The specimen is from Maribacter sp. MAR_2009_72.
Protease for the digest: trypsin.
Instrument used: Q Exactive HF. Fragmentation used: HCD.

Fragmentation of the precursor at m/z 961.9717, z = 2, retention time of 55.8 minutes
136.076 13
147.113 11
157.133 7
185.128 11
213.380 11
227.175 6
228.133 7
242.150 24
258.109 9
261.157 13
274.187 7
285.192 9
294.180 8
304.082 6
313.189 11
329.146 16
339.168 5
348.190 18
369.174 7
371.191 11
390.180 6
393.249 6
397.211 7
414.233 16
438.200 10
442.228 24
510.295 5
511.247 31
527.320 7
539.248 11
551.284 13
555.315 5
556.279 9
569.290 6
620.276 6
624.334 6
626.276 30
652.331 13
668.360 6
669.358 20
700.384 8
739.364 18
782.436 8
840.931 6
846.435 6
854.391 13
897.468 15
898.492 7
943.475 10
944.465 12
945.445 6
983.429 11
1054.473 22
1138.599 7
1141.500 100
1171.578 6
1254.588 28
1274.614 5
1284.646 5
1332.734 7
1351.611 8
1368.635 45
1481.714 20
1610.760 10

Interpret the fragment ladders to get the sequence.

The 2+ precursor at m/z 961.9717 corresponds to a neutral mass of 1921.929 Da.

y series, C-terminal end first, starting from the mass of water plus a proton (19.018):
y1 147.113: +128.095 = K
y2 261.157: +114.044 = N
y3 348.190: +87.033 = S
y4 511.247: +163.057 = Y
y5 626.276: +115.029 = D
y6 739.364: +113.088 = L/I
y7 854.391: +115.027 = D
y8 983.429: +129.038 = E
y9 1054.473: +71.044 = A
y10 1141.500: +87.027 = S
y11 1254.588: +113.088 = L/I
y12 1368.635: +114.047 = N
y13 1481.714: +113.079 = L/I
y14 1610.760: +129.046 = E
Beyond the last y ion, up to the whole peptide (MH+): 312.18 = a gap that this step does not resolve

Take a proton (1.007) as the start and read the b series from the N-terminus:
b2 185.128: +184.121 = possibly A + L/I (order not shown)
b3 242.150: +57.022 = G
b4 313.189: +71.039 = A
b5 442.228: +129.039 = E
b6 555.315: +113.087 = L/I
b7 669.358: +114.043 = N
b8 782.436: +113.078 = L/I

These steps get as far as <184.121>GAELNLSAEDLDYSNK, leaving the gaps open. Read L as L or I.

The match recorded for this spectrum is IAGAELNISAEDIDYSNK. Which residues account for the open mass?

Gap 184.121 -> IA (184.121)
Whole peptide: calculated 1921.927 Da, measured 1921.929.

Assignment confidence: 0.99
Matched peaks:
136.08	imm Y
147.11	y1
157.13	a2
185.13	b2
228.13	internal-LN
242.15	b3
258.11	internal-GAE
261.16	y2
285.19	a4
313.19	b4
329.15	internal-AGAE
348.19	y3
371.19	internal-GAEL
414.23	a5
442.23	b5
511.25	y4
527.32	a6
555.32	b6
626.28	y5
652.33	b7-NH3
669.36	b7
739.36	y6
782.44	b8
854.39	y7
983.43	y8
1054.47	y9
1141.50	y10
1254.59	y11
1351.61	y12-NH3
1368.64	y12
1481.71	y13
1610.76	y14